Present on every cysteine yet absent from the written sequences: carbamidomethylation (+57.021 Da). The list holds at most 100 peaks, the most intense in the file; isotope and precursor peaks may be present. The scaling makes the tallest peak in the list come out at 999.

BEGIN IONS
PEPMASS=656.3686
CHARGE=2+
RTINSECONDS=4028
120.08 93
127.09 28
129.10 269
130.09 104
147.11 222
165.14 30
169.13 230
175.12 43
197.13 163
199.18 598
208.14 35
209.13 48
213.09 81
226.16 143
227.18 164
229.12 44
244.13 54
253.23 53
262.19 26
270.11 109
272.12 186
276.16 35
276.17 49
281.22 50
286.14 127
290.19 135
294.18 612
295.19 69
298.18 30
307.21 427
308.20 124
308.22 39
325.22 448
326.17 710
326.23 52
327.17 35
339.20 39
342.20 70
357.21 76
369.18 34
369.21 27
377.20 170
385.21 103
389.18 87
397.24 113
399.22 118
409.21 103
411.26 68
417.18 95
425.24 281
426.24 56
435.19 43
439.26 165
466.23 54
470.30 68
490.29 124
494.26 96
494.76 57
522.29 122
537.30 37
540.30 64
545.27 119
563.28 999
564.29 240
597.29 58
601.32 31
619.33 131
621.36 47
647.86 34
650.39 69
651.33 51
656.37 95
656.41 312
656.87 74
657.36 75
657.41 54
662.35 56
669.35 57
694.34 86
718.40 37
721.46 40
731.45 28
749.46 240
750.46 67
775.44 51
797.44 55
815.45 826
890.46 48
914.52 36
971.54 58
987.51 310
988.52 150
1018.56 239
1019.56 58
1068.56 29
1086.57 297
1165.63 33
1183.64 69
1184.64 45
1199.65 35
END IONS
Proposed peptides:
  KPVPDLVPGN[Deamidated]FK, near certain, 99%
Modifications: deamidation on N10 | Formula: C62H98N14O17 | Monoisotopic mass: 1310.7234 Da | Mass error: -0.6 ppm | Bond coverage: 11 of 11 | Source protein: Fibrinogen alpha chain (FGA, P02671) | Location: 227-238 | Protein's organism: Homo sapiens
Identified fragments:
120.08	imm. F
129.10	y1-H2O+
130.09	y1-NH3+
147.11	y1+
169.13	PV-CO internal
197.13	PV internal
208.14	b2-H2O+
209.13	b2-NH3+
213.09	PD internal
226.16	b2+
229.12	DL internal
270.11	PGN[Deamidated] internal
276.17	y2-H2O+
294.18	y2+
295.19	y2+ isotope
307.21	b3-H2O+
308.20	b3-NH3+
308.22	b3-H2O+ isotope
325.22	b3+
326.17	PDL internal
326.23	b3+ isotope
327.17	PDL internal isotope
369.18	VPGN[Deamidated] internal
409.21	y3+
417.18	PGN[Deamidated]F internal
425.24	VPDL internal
426.24	VPDL internal isotope
466.23	y4+
494.26	y9++
494.76	y9++ isotope
522.29	PVPDL internal
537.30	b5+
563.28	y5+
564.29	y5+ isotope
621.36	PVPDLV internal
650.39	b6+
656.37	p++
656.87	p++ isotope
662.35	y6+
721.46	a7+
731.45	b7-H2O+
749.46	b7+
750.46	b7+ isotope
775.44	y7+
890.46	y8+
987.51	y9+
988.52	y9+ isotope
1018.56	b10+
1019.56	b10+ isotope
1165.63	b11+
1183.64	y11+
1184.64	y11+ isotope

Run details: Organism(s): Homo sapiens. The sample: clinical group: histologically normal; time: fetal; material: placenta; extract: basic reversed-phase peptide fractionation; method: basic reversed-phase fractionation, LTQ Orbitrap Elite; fraction: 12. MS/MS fragmentation: HCD.